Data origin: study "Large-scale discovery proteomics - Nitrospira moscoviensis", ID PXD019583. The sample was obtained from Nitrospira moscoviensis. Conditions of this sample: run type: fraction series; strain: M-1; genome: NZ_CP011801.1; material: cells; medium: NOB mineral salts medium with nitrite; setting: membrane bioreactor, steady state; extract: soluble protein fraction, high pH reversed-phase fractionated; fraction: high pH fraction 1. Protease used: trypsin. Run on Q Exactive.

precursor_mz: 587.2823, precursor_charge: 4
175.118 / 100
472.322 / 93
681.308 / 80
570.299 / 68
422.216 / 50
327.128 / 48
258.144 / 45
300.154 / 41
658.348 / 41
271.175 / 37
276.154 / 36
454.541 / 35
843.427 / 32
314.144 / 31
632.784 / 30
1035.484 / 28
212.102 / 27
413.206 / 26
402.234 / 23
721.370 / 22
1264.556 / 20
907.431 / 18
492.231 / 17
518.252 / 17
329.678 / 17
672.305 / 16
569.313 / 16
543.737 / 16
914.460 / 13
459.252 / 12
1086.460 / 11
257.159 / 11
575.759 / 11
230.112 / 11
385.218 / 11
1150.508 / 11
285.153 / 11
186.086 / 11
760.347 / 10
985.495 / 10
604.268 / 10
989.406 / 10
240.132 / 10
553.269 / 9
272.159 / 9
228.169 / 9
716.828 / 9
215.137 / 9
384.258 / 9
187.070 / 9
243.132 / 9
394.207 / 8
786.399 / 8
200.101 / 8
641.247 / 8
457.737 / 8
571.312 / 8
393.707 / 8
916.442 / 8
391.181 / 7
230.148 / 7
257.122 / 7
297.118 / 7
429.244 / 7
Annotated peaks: 276.154 = y2 +EK; 391.181 = y3 +D; 492.231 = y4 +T; 721.370 = y6 +TK; 907.431 = y8 +GE; 1035.484 = y10 +GA; 518.252 = y10 2+; 1150.508 = y11 +N[Deamidated]; 575.759 = y11 2+; 604.268 = y12 2+ +G; 1264.556 = y13 +G; 632.784 = y13 2+; 681.308 = y14 2+ +P; 454.541 = y14 3+; 716.828 = y15 2+ +A; 271.175 = b3 +KAA; 429.244 = b5 +SA; 658.348 = b8 +TGA; 329.678 = b8 2+; 786.399 = b9 +Q; 393.707 = b9 2+; 843.427 = b10 +G; 422.216 = b10 2+; 914.460 = b11 +A; 457.737 = b11 2+; 985.495 = b12 +A; 570.299 = b14 2+ +PG; 258.144 = y2-H2O; 672.305 = y14-H2O 2+; 285.153 = b7-H2O 2+; 413.206 = b10-H2O 2+; 186.086 = QG internal; 187.070 = GE internal; 200.101 = AQ internal; 212.102 = PGG internal; 230.112 = AAS internal; 230.148 = TK internal; 240.132 = AAP internal; 257.122 = GAQ internal; 314.144 = GAQG internal; 327.128 = PGGN[Deamidated] internal
Top hit: KAASATGAQGAAPGGN[Deamidated]GAGETKTDEK (almost certain)
PTMs: deamidation on N16
Bond coverage: 16 of 25
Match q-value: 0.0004
Source protein: Chaperone protein DnaK (dnaK, A0A0K2GDF1)
Species: Nitrospira moscoviensis
Residues whose order the peaks leave open: K1-A3, S4-A5, T6-A8, G17-A18, G19-E20, T21-K22, E25-K26